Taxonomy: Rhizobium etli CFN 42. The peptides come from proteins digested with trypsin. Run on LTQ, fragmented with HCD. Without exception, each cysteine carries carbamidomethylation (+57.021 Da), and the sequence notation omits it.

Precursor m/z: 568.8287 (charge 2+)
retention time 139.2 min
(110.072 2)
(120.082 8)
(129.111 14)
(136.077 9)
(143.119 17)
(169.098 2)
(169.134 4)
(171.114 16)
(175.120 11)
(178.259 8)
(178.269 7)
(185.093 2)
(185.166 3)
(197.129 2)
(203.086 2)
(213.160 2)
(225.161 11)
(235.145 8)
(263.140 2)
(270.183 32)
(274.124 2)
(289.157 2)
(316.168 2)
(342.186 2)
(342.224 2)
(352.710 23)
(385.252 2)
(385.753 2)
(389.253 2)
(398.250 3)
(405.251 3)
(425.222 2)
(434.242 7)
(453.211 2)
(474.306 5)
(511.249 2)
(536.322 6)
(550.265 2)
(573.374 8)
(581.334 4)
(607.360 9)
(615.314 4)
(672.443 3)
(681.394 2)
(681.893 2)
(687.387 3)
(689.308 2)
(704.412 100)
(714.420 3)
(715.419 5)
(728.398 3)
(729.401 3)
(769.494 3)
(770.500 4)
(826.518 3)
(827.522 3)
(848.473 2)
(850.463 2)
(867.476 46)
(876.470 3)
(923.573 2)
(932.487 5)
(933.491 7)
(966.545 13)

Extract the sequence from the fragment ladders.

The uncharged mass of the precursor at m/z 568.8287 (2+) is 1135.643 Da.

Here is the y series, read from the C-terminus and starting from water plus a proton (19.018):
y1 175.120: +156.102 = R
y3 389.253: +214.133 = perhaps L/I + T (order unknown)
y4 536.322: +147.069 = F
y5 607.360: +71.038 = A
y6 704.412: +97.052 = P
y7 867.476: +163.064 = Y
y8 966.545: +99.069 = V
Beyond the last y ion, up to the whole peptide (MH+): 170.11 = perhaps A + V, or G + L/I (order unknown)

Here is the b series, read from the N-terminus and starting from a proton (1.007):
b2 171.114: +170.107 = perhaps A + V, or G + L/I (order unknown)
b3 270.183: +99.069 = V

What the steps support is (170.107 Da)VYPAF(214.133 Da)R; they leave the rest open.

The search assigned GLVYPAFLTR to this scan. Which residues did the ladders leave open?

GL weighs 170.106, for the gap of 170.107.
LT weighs 214.132, for the gap of 214.133.
Calculated mass 1135.639 Da; observed 1135.643 Da.

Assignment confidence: high
Matched peaks:
y1 175.12
y3 389.25
y4 536.32
y5 607.36
y6 704.41
y6++ 352.71
y7 867.48
y7++ 434.24
y8 966.55
b2 171.11
b3 270.18
y6-NH3 687.39
a2 143.12
int(PA) 169.10
int(LV-CO) 185.17
int(LV) 213.16
int(VY-CO) 235.15
int(VY) 263.14
int(PAF) 316.17
immonium F 120.08
immonium Y 136.08
Likely co-fragmented peptide: ISREEIFGPVVSVIR [z=3] - y4 474.31, y5 573.37, b5 615.31, y6 672.44, b6 728.40, y7 769.49, y8 826.52, b8 932.49